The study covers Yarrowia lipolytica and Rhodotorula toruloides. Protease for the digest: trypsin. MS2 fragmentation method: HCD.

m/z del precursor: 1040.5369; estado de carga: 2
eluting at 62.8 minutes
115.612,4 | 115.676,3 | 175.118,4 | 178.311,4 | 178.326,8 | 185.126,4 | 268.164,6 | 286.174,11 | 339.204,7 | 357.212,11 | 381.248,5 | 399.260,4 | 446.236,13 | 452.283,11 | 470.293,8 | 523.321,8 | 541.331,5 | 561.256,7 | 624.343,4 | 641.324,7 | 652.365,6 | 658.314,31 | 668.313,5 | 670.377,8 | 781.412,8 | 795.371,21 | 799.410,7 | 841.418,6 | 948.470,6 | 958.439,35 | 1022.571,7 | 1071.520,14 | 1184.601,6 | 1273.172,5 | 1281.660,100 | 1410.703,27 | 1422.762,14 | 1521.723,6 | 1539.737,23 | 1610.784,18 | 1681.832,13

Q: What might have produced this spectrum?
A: LATLAAEEPLIYHPDAAER (high)

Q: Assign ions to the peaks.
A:
175.118	y1+
185.126	b2+
268.164	b3-H2O+
286.174	b3+
357.212	int ATLA
381.248	b4-H2O+
399.260	b4+
446.236	y4+
452.283	b5-H2O+
470.293	b5+
523.321	b6-H2O+
541.331	b6+
561.256	y5+
641.324	y11++
652.365	b7-H2O+
658.314	y6+
670.377	b7+
781.412	b8-H2O+
795.371	y7+
799.410	b8+
841.418	y15++
948.470	y17++
958.439	y8+
1071.520	y9+
1184.601	y10+
1281.660	y11+
1410.703	y12+
1422.762	b13+
1521.723	y13-H2O+
1539.737	y13+
1610.784	y14+
1681.832	y15+

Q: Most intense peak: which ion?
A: m/z: 1281.660 | Ion: y11+ | Description: the last 11 residues (PLIYHPDAAER), charge 1+